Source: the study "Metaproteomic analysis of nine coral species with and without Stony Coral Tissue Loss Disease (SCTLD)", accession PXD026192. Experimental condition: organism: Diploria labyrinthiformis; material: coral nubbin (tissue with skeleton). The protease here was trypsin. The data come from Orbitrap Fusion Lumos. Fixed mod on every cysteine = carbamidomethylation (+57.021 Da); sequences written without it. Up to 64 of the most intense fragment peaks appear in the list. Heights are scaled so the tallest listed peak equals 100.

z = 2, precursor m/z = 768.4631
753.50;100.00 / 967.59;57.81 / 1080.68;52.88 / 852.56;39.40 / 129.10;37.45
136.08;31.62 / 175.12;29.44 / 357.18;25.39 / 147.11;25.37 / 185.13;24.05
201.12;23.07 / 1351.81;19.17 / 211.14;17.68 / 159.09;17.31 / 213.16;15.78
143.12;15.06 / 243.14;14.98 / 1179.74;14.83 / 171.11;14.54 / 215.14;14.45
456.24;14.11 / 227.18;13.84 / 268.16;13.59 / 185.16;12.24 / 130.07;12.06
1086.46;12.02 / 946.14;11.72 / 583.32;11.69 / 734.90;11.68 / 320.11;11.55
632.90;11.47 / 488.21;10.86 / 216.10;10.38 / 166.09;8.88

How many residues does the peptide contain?
15 residues in total.

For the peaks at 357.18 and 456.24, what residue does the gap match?
The distance between the peaks is 99.06, which fits the residue mass of valine (V), 99.07.

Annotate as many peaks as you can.
| m/z | ion |
|---|---|
| 175.12 | y1 +R |
| 753.50 | y7 |
| 852.56 | y8 +V |
| 967.59 | y9 +D |
| 1080.68 | y10 +L |
| 1179.74 | y11 +V |
| 1351.81 | y13 +GD |
| 185.13 | b2 +LA |
| 357.18 | b4 +GD |
| 456.24 | b5 +V |
| 185.16 | int VL-28 |
| 211.14 | int PI |
| 213.16 | int VL |

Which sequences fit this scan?
LAGDVLDVPIVIVGR
ID confidence: 0.99

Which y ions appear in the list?
y1, y7, y8, y9, y10, y11 and y13.

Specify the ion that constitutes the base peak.
For m/z 753.50, the assignment is y7: the last 7 residues (PIVIVGR), charge 1+.

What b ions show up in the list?
b2, b4 and b5.